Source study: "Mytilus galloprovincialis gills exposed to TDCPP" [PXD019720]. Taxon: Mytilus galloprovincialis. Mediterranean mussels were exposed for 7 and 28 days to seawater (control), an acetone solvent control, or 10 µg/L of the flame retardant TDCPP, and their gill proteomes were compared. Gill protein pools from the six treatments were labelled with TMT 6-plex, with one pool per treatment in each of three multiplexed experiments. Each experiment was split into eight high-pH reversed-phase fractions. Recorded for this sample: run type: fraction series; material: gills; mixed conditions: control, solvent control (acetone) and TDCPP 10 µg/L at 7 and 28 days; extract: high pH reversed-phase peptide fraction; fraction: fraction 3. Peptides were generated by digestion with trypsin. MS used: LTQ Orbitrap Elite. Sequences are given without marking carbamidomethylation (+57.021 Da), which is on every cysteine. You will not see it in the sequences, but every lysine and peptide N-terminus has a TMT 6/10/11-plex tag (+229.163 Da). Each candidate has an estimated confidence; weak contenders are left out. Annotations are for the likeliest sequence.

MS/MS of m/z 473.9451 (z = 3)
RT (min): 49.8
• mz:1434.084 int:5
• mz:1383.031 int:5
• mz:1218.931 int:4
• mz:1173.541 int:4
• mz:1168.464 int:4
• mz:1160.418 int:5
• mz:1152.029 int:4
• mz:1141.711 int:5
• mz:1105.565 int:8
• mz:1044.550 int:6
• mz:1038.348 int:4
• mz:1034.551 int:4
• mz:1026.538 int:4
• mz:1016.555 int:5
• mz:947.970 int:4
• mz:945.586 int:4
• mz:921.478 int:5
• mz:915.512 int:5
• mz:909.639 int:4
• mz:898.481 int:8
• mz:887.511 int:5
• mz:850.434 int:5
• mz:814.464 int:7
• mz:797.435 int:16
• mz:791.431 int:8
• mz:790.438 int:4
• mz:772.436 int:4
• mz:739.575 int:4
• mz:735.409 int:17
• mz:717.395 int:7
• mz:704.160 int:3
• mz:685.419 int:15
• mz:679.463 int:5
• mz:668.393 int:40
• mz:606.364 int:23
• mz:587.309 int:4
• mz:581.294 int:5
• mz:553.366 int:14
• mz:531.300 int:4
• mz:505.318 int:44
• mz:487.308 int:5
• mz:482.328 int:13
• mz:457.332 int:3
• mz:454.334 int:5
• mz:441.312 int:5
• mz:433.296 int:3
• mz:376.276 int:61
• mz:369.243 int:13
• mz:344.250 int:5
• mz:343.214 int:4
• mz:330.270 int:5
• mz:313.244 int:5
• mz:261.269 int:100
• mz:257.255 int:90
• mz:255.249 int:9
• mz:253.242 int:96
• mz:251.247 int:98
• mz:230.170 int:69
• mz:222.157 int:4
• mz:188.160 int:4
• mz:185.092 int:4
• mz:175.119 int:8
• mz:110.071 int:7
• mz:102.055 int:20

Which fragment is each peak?
  376.276 y1 +K
  505.318 y2 +E
  606.364 y3 +T
  735.409 y4 +E
  850.434 y5 +D
  921.478 y6 +A
  1034.551 y7 +L
  685.419 b4
  343.214 b4^2+
  814.464 b5 +E
  915.512 b6 +T
  1044.550 b7 +E
  487.308 y2-H2O
  717.395 y4-H2O
  1016.555 y7-H2O
  482.328 b2-NH3
  553.366 b3-NH3
  668.393 b4-NH3
  797.435 b5-NH3
  898.481 b6-NH3
  1026.538 b7-H2O
  887.511 a6
  102.055 Imm-E
  230.170 whole tag

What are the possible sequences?
RLADETEK, 99%

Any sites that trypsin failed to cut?
1, located after R1.

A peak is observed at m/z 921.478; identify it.
That's y6 at m/z 921.478, in other words the last 6 residues (ADETEK), charge 1+.

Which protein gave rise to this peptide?
Tektin (MGAL_10B025588, A0A8B6GPN2), residues 43 to 50.

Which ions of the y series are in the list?
y1, y2, y3, y4, y5, y6 and y7.